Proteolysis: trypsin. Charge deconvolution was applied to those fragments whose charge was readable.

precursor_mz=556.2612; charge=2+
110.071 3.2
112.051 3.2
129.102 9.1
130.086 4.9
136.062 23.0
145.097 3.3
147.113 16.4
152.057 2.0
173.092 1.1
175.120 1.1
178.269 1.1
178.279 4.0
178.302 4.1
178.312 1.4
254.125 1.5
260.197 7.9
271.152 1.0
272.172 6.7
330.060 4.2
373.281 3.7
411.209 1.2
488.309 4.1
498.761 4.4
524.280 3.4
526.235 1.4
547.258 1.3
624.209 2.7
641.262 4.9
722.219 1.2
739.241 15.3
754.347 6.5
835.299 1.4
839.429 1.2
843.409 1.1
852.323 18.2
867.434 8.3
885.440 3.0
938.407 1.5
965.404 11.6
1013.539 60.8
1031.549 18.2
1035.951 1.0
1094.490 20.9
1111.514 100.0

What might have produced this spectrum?
- NRS[Phospho]ADDLLK [almost certain, 99%]

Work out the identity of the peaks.
129.102 y1-H2O, 130.086 y1-NH3, 147.113 y1, 254.125 b2-NH3, 260.197 y2, 271.152 b2, 373.281 y3, 411.209 b4-H3PO4, 488.309 y4, 526.235 b5-H3PO4, 547.258 precursor-H2O²⁺, 624.209 b5, 641.262 b6-H3PO4, 722.219 b6-NH3, 739.241 b6, 754.347 b7-H3PO4, 835.299 b7-NH3, 852.323 b7, 867.434 b8-H3PO4, 965.404 b8, 1111.514 precursor

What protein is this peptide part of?
Auxilin (A0A913YYP7), residues 922 to 930.